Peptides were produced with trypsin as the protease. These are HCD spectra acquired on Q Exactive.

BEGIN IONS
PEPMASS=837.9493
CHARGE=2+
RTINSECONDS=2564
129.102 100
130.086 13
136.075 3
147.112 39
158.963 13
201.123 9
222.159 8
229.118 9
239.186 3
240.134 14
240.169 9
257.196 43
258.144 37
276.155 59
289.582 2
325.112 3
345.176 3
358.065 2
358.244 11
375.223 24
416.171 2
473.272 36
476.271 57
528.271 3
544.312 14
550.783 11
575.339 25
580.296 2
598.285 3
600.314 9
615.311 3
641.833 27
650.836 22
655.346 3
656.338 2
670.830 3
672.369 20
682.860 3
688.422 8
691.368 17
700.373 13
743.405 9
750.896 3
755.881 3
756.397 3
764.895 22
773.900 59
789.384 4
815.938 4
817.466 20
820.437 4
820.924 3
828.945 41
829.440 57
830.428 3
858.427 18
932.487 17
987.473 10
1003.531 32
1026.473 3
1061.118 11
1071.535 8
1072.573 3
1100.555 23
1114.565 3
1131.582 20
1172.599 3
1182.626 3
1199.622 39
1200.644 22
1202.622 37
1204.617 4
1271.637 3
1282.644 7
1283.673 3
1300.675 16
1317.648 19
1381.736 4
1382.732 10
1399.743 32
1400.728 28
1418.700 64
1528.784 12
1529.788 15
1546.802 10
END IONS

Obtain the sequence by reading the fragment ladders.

The neutral mass calculated from the precursor m/z 837.9493 and charge 2+ is 1673.884 Da.

Take water plus a proton (19.018) as the start and read the y series from the C-terminus:
y1 147.112: +128.094 = K
y2 276.155: +129.043 = E
y3 375.223: +99.068 = V
y4 476.271: +101.048 = T
y5 575.339: +99.068 = V
y6 688.422: +113.083 = L/I
y7 817.466: +129.044 = E
y8 932.487: +115.021 = D
y9 1003.531: +71.044 = A
y10 1131.582: +128.051 = Q
y11 1202.622: +71.040 = A
y12 1317.648: +115.026 = D
y13 1418.700: +101.052 = T
y14 1546.802: +128.102 = K
Mass difference, last y ion to MH+: 128.09 = K

b series, read from the N-terminus, beginning at a proton (1.007):
b2 257.196: +256.189 = perhaps K + K
b3 358.244: +101.048 = T
b4 473.272: +115.028 = D
b5 544.312: +71.040 = A
b6 672.369: +128.057 = Q
b7 743.405: +71.036 = A
b8 858.427: +115.022 = D
b9 987.473: +129.046 = E
b10 1100.555: +113.082 = L/I
b11 1199.622: +99.067 = V
b12 1300.675: +101.053 = T
b13 1399.743: +99.068 = V
b14 1528.784: +129.041 = E
(MH+ - H2O) less the final b ion: 128.10 = K

KKTDAQADEIVTVEK, calculated mass 1673.884 Da, is the peptide that was matched. These steps cannot tell L from I.

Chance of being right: 0.99
Peaks accounted for: y1 +K at 147.112, y2 +E at 276.155, y3 +V at 375.223, y4 +T at 476.271, y5 +V at 575.339, y6 +I at 688.422, y7 +E at 817.466, y8 +D at 932.487, y9 +A at 1003.531, y10 +Q at 1131.582, y11 +A at 1202.622, y12 +D at 1317.648, y13 +T at 1418.700, y14 +K at 1546.802, y14^2 at 773.900, b2 +KK at 257.196, b3 +T at 358.244, b4 +D at 473.272, b5 +A at 544.312, b6 +Q at 672.369, b7 +A at 743.405, b8 +D at 858.427, b9 +E at 987.473, b10 +I at 1100.555, b10^2 at 550.783, b11 +V at 1199.622, b11^2 at 600.314, b12 +T at 1300.675, b12^2 at 650.836, b13 +V at 1399.743, b13^2 at 700.373, b14 +E at 1528.784, b14^2 at 764.895, y1-18 at 129.102, y1-17 at 130.086, y2-18 at 258.144, y10-17 at 1114.565, b2-18 at 239.186, b2-17 at 240.169, b6-17 at 655.346, b12-18^2 at 641.833, b13-18 at 1381.736, b13-18^2 at 691.368, b14-18^2 at 755.881, precursor-18^2 at 828.945, precursor-17^2 at 829.440, int(VT) at 201.123, int(VE) at 229.118, int(KTD) at 345.176, b14+i at 1529.788